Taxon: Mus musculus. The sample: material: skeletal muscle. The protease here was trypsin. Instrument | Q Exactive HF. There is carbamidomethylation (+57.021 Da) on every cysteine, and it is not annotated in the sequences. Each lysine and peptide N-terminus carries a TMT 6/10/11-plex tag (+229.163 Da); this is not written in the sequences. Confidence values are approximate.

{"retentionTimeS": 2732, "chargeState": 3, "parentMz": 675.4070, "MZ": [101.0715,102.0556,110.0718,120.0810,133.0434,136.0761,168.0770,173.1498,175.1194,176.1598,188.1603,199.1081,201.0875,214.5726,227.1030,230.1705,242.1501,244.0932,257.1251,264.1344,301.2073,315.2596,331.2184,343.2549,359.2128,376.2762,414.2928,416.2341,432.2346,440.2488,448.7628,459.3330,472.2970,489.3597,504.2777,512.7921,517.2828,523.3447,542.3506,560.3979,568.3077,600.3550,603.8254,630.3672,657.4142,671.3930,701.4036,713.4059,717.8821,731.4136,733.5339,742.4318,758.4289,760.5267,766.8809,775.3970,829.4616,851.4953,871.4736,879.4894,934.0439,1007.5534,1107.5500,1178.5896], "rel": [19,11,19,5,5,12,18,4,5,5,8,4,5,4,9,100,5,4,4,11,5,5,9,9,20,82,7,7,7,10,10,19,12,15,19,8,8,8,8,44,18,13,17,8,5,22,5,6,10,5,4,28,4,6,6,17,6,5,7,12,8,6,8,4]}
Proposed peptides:
1) ELQTQYDALKK (0.99)
Chemical formula: C83[13C]12H157N18[15N]3O26; Precursor error: +3.4 ppm; Matched intensity: 41%; Protein: Unconventional myosin-XVIIIa (Myo18a, Q9JMH9); Organism: Mus musculus; Residues the ladder does not order: Y6-D7
Peaks accounted for:
230.1705 → intact tag
376.2762 → y_1
359.2128 → b_1
459.3330 → y_4^2
101.0715 → Imm-Q
600.3550 → b_3
136.0761 → Imm-Y
472.2970 → b_2
102.0556 → Imm-E
331.2184 → a_1
1107.5500 → b_7
829.4616 → b_5
657.4142 → int. DALK
701.4036 → b_4
1178.5896 → b_8
733.5339 → y_2